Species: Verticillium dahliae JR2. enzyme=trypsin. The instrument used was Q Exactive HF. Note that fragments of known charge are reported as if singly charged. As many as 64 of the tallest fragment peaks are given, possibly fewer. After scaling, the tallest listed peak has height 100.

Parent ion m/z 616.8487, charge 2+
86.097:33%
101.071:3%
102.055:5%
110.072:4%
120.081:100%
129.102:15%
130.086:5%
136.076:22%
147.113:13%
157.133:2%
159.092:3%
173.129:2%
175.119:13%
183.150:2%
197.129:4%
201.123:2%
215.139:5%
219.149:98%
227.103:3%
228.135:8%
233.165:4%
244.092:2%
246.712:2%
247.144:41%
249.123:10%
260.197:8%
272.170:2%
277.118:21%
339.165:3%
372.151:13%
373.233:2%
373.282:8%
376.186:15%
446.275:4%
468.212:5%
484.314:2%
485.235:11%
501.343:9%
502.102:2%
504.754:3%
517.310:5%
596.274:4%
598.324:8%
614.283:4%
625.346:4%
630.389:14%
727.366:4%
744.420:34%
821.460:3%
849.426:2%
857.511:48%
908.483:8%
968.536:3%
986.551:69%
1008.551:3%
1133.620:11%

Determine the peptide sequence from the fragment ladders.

The neutral mass calculated from the precursor m/z 616.8487 and charge 2+ is 1231.683 Da.

The y-ion series, read from the C-terminus, with a start of 19.018 (water plus a proton):
y1 147.113: +128.095 = K
y2 260.197: +113.084 = L/I
y3 373.282: +113.085 = L/I
y4 501.343: +128.061 = Q
y5 630.389: +129.046 = E
y6 744.420: +114.031 = N
y7 857.511: +113.091 = L/I
y8 986.551: +129.040 = E
y9 1133.620: +147.069 = F
Difference between MH+ and the last y ion: 99.07 = V

b ladder, read from the N-terminal end, beginning with a proton (1.007):
b2 247.144: +246.137 = tentatively F + V, order unknown
b3 376.186: +129.042 = E

Peptide matched to the spectrum: VFELNEQLLK, computed mass 1231.681 Da. Note that the steps do not separate L from I.

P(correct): 0.99
Peak identities: 86.097 imm L/I; 101.071 imm Q; 102.055 imm E; 120.081 imm F; 129.102 y1-H2O+; 130.086 y1-NH3+; 147.113 y1+; 219.149 a2+; 228.135 int. LN; 244.092 int. NE; 247.144 b2+; 249.123 int. FE-CO; 260.197 y2+; 277.118 int. FE; 372.151 int. NEQ; 373.282 y3+; 376.186 b3+; 484.314 y4-NH3+; 485.235 int. LNEQ; 501.343 y4+; 630.389 y5+; 744.420 y6+; 857.511 y7+; 968.536 y8-H2O+; 986.551 y8+; 1133.620 y9+